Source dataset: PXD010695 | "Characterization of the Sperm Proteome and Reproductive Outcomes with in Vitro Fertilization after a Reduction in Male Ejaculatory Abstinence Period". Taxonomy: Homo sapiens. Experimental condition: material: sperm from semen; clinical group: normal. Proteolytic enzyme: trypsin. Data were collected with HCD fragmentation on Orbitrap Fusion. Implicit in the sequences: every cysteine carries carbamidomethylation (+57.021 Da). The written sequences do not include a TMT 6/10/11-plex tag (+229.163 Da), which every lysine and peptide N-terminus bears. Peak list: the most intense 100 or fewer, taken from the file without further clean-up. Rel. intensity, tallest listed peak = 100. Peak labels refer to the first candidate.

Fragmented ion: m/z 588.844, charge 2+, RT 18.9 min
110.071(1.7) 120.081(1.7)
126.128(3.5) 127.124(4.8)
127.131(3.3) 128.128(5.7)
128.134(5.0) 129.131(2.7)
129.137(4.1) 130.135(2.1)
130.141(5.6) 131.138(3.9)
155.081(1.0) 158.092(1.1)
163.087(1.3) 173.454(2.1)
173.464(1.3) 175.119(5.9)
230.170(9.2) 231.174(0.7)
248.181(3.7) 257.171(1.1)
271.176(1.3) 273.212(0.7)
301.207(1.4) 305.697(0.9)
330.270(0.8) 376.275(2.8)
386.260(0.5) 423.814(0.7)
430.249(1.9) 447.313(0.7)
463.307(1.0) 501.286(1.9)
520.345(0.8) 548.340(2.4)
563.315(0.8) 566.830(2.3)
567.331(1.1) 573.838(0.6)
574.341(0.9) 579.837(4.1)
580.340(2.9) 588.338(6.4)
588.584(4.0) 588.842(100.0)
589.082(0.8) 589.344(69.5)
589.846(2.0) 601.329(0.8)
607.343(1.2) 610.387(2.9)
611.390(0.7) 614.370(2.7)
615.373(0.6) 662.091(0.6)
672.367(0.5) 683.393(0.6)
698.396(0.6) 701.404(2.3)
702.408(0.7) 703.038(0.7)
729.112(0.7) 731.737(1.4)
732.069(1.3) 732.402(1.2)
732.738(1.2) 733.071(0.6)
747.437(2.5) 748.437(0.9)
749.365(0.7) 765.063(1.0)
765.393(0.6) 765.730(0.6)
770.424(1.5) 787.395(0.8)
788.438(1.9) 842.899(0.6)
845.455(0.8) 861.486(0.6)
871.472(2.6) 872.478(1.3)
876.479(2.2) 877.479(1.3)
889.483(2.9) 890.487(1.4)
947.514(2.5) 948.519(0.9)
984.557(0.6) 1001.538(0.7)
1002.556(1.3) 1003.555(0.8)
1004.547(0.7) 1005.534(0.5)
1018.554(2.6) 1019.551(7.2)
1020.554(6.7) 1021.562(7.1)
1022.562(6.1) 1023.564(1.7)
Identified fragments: tag reporter (126.128); tag reporter (127.124); tag reporter (127.131); tag reporter (128.128); tag reporter (128.134); tag reporter (129.131); tag reporter (129.137); tag reporter (130.135); tag reporter (130.141); tag reporter (131.138); y1-NH3 (158.092); y1 (175.119); whole tag (230.170); whole tag M+1 (231.174); y2-NH3 (271.176); a1 (273.212); b1 (301.207); b2 (430.249); b3 (501.286); y5 (563.315); prec-H2O++ (579.837); prec-H2O++ M+1 (580.340); prec++ (588.842); prec++ M+1 (589.344); prec++ M+2 (589.846); b4 (614.370); b4 M+1 (615.373); b5-H2O (683.393); b5 (701.404); b5 M+1 (702.408); y7 (747.437); y7 M+1 (748.437); b6-H2O (770.424); b6 (788.438); a7 (861.486); b7-H2O (871.472); b7-H2O M+1 (872.478); y8 (876.479); y8 M+1 (877.479); b7 (889.483); b7 M+1 (890.487); b8-H2O (984.557)
Top candidate: AEALSSTLR - firm, 99%
Modifications: only the fixed ones
Calculated monoisotopic mass: 1175.6713 Da
Organism: Homo sapiens
Measured neutral mass: 1175.673 Da
Order not fixed by the main ion series: none